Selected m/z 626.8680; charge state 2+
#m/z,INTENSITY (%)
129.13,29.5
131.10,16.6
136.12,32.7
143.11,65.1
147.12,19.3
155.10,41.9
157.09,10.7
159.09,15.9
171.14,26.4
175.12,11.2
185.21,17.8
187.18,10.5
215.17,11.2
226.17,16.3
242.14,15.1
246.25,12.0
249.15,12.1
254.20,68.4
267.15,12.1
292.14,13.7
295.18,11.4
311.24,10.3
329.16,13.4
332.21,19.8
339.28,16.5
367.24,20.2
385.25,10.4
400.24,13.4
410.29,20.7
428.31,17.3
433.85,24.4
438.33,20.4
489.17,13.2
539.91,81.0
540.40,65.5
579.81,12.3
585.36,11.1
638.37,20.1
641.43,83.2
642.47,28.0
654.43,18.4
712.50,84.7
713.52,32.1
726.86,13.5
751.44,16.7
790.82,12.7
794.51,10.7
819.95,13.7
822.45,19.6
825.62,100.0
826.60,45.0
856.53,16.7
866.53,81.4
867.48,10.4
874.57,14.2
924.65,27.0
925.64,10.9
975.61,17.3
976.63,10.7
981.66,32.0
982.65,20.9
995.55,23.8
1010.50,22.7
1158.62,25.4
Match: SSPGVIAPLVGQK
Probability: 0.99
Mods: none; Molecular formula: C56H97N15O17; Calculated mass: 1251.7187 Da; Precursor error: +2.2 ppm; Explained intensity: 49%; Bond coverage: 8 of 12; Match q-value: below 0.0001; Protein match: Aldo/keto reductase (Nmar_0937, A9A2C2); Organism: Nitrosopumilus maritimus; Order taken from the database: P8-L9, G11-K13
Fragment assignments: y8 (825.62); y7 (712.50); y6 (641.43); y11++ (539.91); b3-H2O (254.20); y8 iso1 (826.60); y7 iso1 (713.52); y10 (981.66); y1-H2O (129.13); y6 iso1 (642.47); y9 (924.65); y10 iso1 (982.65); b5-H2O (410.29); y3 (332.21); b9 (822.45); y1 or a2 (147.12); b5 (428.31); a5 (400.24); b4 (329.16); b2 (175.12); y9 iso1 (925.64); a9 (794.51); b2-H2O (157.09); b4-H2O (311.24)

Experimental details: Organism: Nitrosopumilus maritimus SCM1. Recorded for this sample: strain: SCM1; material: whole cells; medium: trace metal clean medium with 1 mM ammonia. Proteins were proteolysed with trypsin. Recorded on Orbitrap Fusion. Expect fragment mass errors of up to 0.5 m/z.